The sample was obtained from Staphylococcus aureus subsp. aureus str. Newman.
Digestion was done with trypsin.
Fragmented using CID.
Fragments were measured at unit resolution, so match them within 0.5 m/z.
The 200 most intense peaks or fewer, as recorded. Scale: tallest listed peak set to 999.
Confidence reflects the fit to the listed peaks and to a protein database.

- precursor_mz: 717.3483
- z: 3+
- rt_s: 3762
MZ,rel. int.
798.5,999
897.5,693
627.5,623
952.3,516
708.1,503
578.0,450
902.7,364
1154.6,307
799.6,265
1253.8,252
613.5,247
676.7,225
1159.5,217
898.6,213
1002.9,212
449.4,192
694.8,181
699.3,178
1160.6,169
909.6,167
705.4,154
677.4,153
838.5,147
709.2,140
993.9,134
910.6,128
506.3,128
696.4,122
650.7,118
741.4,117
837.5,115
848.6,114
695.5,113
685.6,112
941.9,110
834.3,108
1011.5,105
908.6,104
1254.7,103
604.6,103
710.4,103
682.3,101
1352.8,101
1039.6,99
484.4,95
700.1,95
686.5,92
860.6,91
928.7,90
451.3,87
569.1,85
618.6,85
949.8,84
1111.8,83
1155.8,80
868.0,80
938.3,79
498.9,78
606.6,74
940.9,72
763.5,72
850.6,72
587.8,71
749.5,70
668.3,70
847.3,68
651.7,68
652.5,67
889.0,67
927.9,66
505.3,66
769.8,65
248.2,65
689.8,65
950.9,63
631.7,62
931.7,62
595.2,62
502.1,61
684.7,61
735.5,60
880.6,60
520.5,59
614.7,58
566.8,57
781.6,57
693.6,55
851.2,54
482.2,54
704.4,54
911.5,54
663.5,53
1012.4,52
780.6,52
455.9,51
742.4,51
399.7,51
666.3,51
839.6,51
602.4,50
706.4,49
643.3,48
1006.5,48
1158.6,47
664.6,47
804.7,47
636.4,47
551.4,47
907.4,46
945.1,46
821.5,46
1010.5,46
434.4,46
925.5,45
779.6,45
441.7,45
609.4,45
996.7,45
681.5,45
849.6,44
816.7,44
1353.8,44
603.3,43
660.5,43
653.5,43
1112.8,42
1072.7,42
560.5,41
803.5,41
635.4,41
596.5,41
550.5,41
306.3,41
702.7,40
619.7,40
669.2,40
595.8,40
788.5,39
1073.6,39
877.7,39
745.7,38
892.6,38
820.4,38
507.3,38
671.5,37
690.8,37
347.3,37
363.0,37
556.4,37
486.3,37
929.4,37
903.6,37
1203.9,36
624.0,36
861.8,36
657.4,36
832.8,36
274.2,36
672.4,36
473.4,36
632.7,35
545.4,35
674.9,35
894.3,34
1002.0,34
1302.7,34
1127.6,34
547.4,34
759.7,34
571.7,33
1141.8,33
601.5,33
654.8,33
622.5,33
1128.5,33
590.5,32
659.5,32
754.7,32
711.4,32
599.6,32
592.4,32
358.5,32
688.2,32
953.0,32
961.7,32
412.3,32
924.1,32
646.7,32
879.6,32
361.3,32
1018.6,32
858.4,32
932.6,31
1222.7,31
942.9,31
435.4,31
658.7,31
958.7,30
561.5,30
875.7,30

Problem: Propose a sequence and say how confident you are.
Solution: MYRPQSFEDVVGQEHVTK
Assignment confidence: 99%

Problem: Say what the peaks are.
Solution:
y7 798.5
y8 897.5
b10 2+ 627.5
b16 2+ 952.3
b9 2+ 578.0
b15 2+ 902.7
b9 1154.6
y7 isotope 799.6
b10 1253.8
y5 613.5
y8 isotope 898.6
b17 2+ 1002.9
y8 2+ 449.4
y12 2+ 694.8
b12 2+ 705.4
y6 741.4
y12-H2O 2+ 685.6
b14 2+ 834.3
b10 isotope 1254.7
b11 1352.8
b8 1039.6
y4 484.4
y16 2+ 928.7
b3 451.3
b9-H2O 2+ 569.1
b10-H2O 2+ 618.6
y10 1111.8
b9 isotope 1155.8
b6 763.5
y5 isotope 614.7
y6 isotope 742.4
y9 996.7
b11 isotope 1353.8
y10 isotope 1112.8
y3 347.3

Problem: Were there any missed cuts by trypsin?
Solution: No site was missed.

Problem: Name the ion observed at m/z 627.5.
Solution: What appears at m/z 627.5 is b10 2+, namely the first 10 residues (MYRPQSFEDV), charge 2+.

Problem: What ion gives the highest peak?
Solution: The m/z 798.5 peak is y7, meaning the last 7 residues (GQEHVTK), charge 1+.